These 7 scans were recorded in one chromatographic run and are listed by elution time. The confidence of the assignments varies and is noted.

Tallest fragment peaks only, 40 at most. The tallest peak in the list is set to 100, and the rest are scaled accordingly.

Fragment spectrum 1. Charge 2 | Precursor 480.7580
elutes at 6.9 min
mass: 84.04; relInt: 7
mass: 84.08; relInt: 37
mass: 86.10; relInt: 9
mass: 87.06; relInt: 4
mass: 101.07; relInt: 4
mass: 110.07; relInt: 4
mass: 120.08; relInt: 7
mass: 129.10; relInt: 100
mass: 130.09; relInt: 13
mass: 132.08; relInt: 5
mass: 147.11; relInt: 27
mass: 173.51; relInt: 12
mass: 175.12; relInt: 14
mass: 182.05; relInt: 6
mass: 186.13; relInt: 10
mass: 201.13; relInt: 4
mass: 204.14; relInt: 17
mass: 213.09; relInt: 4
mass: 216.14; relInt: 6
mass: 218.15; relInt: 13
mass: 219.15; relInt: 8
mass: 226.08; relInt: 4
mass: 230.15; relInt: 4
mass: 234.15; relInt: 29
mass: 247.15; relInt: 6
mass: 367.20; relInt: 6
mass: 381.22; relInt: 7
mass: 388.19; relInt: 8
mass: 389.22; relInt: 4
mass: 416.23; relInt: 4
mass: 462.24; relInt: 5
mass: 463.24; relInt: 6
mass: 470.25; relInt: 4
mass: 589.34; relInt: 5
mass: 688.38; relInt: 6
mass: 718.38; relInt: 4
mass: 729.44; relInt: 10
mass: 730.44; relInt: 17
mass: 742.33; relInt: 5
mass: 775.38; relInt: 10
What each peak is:
- y1, 147.11
- y2, 218.15
- y1-18, 129.10
- y1-17, 130.09
- y2-17, 201.13
- immonium E-18, 84.04
- immonium K-17, 84.08
- immonium L/I, 86.10
- immonium Q, 101.07
Peptide matches:
1. KQEELDAK (60%)
2. anything else (40%)

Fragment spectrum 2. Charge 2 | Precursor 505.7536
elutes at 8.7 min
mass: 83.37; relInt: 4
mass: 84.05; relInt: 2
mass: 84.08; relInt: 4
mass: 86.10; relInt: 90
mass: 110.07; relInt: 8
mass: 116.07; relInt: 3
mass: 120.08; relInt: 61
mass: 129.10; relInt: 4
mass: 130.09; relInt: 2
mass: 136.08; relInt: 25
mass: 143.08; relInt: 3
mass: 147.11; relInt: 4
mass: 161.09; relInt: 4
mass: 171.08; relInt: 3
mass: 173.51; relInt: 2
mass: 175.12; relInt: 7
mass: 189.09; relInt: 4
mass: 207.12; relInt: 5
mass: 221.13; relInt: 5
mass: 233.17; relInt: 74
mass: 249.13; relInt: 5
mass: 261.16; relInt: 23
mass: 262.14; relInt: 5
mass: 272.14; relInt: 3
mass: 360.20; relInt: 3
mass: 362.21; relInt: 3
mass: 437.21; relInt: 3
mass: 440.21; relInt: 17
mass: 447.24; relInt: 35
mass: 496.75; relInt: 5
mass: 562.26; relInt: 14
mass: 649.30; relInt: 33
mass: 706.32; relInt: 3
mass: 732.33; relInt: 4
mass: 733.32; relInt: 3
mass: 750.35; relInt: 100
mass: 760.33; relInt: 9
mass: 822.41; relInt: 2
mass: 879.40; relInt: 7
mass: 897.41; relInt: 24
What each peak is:
- y1, 175.12
- y3, 360.20
- y4, 447.24
- y5, 562.26
- y6, 649.30
- y7, 750.35
- y8, 897.41
- b2, 261.16
- b3, 362.21
- y2-17, 272.14
- y7-18, 732.33
- y7-17, 733.32
- y8-18, 879.40
- y8-18^2, 440.21
- a2, 233.17
- parent-18^2, 496.75
- internal TS-28, 161.09
- internal TS-18, 171.08
- internal TS, 189.09
- internal FT-28, 221.13
- internal FT, 249.13
- immonium L/I, 86.10
- immonium F, 120.08
Peptide matches:
1. IFTSDSANR (99%)
Monoisotopic mass: 1009.4829 Da
Matched intensity: 86%

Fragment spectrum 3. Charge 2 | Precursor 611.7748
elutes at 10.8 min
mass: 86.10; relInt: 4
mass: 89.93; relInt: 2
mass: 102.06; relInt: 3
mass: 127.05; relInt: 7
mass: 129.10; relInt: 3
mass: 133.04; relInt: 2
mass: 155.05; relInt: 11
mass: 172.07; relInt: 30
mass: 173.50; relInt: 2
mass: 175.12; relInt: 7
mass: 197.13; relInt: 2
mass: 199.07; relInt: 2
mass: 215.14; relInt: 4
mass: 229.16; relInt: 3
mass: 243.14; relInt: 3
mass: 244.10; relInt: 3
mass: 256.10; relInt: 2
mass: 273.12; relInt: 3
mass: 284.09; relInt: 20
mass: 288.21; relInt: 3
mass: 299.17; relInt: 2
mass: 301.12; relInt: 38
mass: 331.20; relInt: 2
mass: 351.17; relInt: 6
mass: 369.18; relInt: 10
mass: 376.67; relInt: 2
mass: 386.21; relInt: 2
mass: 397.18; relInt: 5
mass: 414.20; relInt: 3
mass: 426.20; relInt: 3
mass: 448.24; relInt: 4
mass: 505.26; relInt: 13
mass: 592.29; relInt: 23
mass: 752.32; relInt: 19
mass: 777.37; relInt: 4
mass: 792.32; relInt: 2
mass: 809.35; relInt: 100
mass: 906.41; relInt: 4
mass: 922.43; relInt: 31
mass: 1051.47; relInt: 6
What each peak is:
- y1, 175.12
- y2, 288.21
- y3, 448.24
- y4, 505.26
- y5, 592.29
- y6, 752.32
- y6^2, 376.67
- y7, 809.35
- y8, 922.43
- y9, 1051.47
- b2, 172.07
- b3, 301.12
- b4, 414.20
- y7-17, 792.32
- b2-17, 155.05
- b3-17, 284.09
- b4-17, 397.18
- a3, 273.12
- a4, 386.21
- internal EL-28, 215.14
- internal EL, 243.14
- internal NE, 244.10
- immonium L/I, 86.10
- immonium E, 102.06
- immonium C(cam), 133.04
Peptide matches:
1. GNELGC(+57.02)SGC(+57.02)LR (99%)
Monoisotopic mass: 1221.5230 Da
Matched intensity: 86%

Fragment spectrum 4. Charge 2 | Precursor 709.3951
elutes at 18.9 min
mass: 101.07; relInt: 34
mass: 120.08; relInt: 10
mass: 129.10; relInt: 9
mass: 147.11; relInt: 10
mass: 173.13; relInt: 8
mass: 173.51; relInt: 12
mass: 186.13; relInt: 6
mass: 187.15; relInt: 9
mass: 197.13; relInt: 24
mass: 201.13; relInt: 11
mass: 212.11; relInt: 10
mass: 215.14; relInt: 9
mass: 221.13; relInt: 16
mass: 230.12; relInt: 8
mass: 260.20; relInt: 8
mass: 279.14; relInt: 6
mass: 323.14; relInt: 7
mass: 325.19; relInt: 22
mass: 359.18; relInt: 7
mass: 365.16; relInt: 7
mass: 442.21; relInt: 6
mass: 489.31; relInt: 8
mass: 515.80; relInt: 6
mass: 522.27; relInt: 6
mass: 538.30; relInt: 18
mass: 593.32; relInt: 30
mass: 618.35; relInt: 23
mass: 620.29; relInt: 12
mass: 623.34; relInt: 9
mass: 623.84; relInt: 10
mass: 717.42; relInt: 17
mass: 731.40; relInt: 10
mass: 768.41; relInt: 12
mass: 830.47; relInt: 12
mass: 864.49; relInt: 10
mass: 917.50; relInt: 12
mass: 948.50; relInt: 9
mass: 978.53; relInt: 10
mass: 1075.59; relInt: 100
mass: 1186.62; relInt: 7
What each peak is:
- y1, 147.11
- y2, 260.20
- y9, 1075.59
- y9^2, 538.30
- b2, 215.14
- y1-18, 129.10
- y10-17, 1186.62
- y10-18^2, 593.32
- b2-18, 197.13
- b3-18, 325.19
- a2, 187.15
- internal PN, 212.11
- immonium Q, 101.07
Peptide matches:
1. TLQNLYPNVDIK (90%)
Monoisotopic mass: 1416.7613 Da
Matched intensity: 52%

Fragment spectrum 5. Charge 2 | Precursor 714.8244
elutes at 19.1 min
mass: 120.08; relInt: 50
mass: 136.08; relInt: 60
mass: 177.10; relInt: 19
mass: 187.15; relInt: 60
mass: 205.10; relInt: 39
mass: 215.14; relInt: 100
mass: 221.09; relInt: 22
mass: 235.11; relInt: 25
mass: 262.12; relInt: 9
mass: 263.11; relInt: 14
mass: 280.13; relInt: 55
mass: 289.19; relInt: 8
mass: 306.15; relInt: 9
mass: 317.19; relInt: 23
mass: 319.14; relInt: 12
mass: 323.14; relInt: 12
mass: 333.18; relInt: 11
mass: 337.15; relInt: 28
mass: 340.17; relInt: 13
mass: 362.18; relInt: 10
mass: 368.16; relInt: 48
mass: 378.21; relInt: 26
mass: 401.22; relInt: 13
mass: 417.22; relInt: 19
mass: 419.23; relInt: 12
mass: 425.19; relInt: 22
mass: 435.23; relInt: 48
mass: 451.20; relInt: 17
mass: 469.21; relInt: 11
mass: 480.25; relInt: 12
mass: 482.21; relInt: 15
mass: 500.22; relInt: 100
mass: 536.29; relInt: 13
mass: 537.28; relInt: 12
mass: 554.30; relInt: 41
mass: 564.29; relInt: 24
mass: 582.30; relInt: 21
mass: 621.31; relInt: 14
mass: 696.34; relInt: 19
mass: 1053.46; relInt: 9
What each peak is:
- y9, 1053.46
- b2, 263.11
- a2, 235.11
- immonium F, 120.08
Peptide matches:
1. DFLNGQDETDFK (60%)
2. anything else (40%)

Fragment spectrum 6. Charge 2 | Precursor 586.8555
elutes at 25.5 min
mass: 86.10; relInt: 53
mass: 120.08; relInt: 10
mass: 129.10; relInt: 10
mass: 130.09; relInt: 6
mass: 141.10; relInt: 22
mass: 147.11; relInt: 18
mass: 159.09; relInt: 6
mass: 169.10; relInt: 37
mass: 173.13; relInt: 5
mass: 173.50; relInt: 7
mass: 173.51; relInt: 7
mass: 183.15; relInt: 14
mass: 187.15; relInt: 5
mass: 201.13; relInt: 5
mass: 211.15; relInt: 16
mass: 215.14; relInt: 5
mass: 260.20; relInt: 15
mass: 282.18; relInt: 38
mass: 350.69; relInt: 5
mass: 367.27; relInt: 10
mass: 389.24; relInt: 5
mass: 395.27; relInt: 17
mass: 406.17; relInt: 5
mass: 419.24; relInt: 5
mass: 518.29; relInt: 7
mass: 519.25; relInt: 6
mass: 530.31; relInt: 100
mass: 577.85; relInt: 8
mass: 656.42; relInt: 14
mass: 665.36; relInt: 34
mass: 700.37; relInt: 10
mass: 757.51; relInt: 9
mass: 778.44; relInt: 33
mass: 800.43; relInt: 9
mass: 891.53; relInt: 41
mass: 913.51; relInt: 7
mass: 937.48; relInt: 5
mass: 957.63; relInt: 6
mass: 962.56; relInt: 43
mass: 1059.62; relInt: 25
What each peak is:
- y1, 147.11
- y2, 260.20
- y3, 389.24
- y4, 518.29
- y5, 665.36
- y6, 778.44
- y7, 891.53
- y8, 962.56
- y9, 1059.62
- y9^2, 530.31
- b2, 211.15
- b3, 282.18
- b4, 395.27
- b8, 913.51
- y1-18, 129.10
- y1-17, 130.09
- a2, 183.15
- a4, 367.27
- parent-18^2, 577.85
- internal PA-28, 141.10
- internal PA, 169.10
- internal FEE, 406.17
- internal IFEE, 519.25
- immonium L/I, 86.10
- immonium F, 120.08
Peptide matches:
1. IPALIFEEIK (99%)
Monoisotopic mass: 1171.6853 Da
Matched intensity: 85%

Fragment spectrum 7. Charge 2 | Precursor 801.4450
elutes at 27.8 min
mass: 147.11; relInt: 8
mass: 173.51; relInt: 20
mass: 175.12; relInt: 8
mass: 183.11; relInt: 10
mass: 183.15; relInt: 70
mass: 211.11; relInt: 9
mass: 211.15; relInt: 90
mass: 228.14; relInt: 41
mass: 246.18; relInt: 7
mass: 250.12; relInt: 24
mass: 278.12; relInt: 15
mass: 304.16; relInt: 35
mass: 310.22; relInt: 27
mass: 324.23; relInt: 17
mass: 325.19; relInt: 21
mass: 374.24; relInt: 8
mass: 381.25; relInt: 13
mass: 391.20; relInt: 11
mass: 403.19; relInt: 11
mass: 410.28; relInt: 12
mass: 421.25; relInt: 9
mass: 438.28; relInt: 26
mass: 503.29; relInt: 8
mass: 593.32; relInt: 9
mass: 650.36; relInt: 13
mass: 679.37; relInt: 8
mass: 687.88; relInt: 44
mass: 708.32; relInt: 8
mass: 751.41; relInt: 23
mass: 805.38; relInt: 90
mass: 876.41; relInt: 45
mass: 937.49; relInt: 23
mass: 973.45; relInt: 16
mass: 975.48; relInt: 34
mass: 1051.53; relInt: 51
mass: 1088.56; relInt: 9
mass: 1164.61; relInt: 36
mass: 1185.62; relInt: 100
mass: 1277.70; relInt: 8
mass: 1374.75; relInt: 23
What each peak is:
- y1, 147.11
- y2, 246.18
- y3, 374.24
- y4, 503.29
- y5, 650.36
- y6, 751.41
- y7, 937.49
- y8, 1051.53
- y9, 1164.61
- y10, 1277.70
- y11, 1374.75
- y11^2, 687.88
- b2, 228.14
- b3, 325.19
- b4, 438.28
- y11-17^2, 679.37
- b2-17, 211.11
- b4-17, 421.25
- a4, 410.28
- internal PLI, 324.23
Peptide matches:
1. INPLINWTFEQVK (99%)
Monoisotopic mass: 1600.8613 Da
Matched intensity: 38%
Probable co-eluting peptide: NYINDNGLSLIPLVAPSTTDER (3+), giving y1 175.12, b2 278.12, y2 304.16, b3 391.20, y6 708.32, y7 805.38, y8 876.41, y9 975.48, y10 1088.56, y11 1185.62

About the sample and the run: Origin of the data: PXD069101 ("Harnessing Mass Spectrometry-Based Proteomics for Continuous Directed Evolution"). Derived from Saccharomyces cerevisiae. Conditions of this sample: method: nano C18 LC, Orbitrap Fusion DDA, label-free. Peptides were generated by digestion with trypsin. Fragmented by HCD.